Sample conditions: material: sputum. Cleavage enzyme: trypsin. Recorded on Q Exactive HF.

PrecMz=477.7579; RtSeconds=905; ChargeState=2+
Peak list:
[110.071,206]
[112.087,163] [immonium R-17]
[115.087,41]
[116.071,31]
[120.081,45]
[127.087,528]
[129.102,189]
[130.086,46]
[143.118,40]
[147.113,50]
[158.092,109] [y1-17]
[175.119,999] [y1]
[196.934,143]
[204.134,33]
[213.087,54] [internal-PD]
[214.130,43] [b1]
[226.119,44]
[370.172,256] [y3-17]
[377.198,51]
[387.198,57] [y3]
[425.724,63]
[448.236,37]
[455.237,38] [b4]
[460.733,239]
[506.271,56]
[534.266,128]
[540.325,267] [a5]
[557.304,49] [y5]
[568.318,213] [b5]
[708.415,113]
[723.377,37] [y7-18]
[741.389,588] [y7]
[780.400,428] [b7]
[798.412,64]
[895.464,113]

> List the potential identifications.
[+57.0215]-RPSGIPDR
Estimated probability: 85%
Close rivals: another sequence or form, 15%